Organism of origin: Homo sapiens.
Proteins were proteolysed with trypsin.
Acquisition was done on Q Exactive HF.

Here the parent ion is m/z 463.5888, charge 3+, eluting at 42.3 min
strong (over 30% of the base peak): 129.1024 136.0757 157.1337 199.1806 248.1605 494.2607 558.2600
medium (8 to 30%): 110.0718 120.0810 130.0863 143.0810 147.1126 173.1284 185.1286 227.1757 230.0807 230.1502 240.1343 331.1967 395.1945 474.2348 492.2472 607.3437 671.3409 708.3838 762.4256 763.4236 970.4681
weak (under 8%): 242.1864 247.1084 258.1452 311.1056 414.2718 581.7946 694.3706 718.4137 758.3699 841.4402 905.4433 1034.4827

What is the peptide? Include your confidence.
LIKEFSIYM[+15.9949]TK (confidence 99%)

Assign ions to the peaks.
- imm(F), 120.0810
- y1-H2O+, 129.1024
- y1-NH3+, 130.0863
- imm(Y), 136.0757
- y1+, 147.1126
- a2+, 199.1806
- b2+, 227.1757
- y2-H2O+, 230.1502
- int. KE-H2O, 240.1343
- int. IK, 242.1864
- y2+, 248.1605
- int. KE, 258.1452
- int. YM[+15.9949], 311.1056
- y3-CH4SO+, 331.1967
- y3+, 395.1945
- int. KEFS, 492.2472
- y4-CH4SO+, 494.2607
- y4+, 558.2600
- y9++, 581.7946
- y5-CH4SO+, 607.3437
- y5+, 671.3409
- b6+, 718.4137
- y6+, 758.3699
- y7-CH4SO+, 841.4402
- y7+, 905.4433
- y8+, 1034.4827

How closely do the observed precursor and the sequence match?
Against the calculated m/z of 463.5880, the error is +1.8 ppm.